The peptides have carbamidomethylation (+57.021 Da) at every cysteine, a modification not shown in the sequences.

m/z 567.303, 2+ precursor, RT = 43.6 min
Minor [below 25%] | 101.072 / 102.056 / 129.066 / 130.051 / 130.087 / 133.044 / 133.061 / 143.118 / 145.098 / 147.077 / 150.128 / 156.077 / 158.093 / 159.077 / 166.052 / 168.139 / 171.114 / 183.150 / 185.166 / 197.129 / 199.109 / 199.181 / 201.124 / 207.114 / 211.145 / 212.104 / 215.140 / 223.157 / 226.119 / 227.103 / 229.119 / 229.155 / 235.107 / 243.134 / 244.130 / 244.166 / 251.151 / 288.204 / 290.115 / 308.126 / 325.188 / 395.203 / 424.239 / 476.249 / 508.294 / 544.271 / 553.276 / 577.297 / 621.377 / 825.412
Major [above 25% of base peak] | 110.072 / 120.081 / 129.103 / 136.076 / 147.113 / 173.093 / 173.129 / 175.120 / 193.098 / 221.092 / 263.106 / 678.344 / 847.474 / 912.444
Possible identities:
  TANPEILGYR 99%
Modified residues: none; Formula: C50H80N14O16; Calculated monoisotopic mass: 1132.5877 Da; Intensity explained: 24%; Bond coverage: 6 of 9; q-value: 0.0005; Source protein: Kin of IRRE-like protein 1 (KIRREL1, Q96J84); Position in protein: 247-256; Taxon: Homo sapiens; Precursor neutral mass: 1132.591 Da; Termini: one end was not made by the enzyme; Order not fixed by the main ion series: T1-A2, P4-E5, G8-Y9
Peak identities:
m/z 136.076: immonium Y
m/z 175.120: y1
m/z 847.474: y7
m/z 173.093: b2
m/z 145.098: a2
m/z 102.056: immonium E
m/z 424.239: y7++
m/z 395.203: y3
m/z 621.377: y5
m/z 158.093: y1-NH3
m/z 508.294: y4

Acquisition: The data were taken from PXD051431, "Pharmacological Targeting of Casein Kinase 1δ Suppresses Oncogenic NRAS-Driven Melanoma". Sample: Homo sapiens. Conditions of this sample: strain: SK-MEL-103; material: cells; treatment: bait: FLAG-S-NRAS Q61R; extract: tandem affinity purification (anti-FLAG then S-protein). Protein digestion was performed with trypsin. How were the spectra acquired? On Q Exactive, using HCD.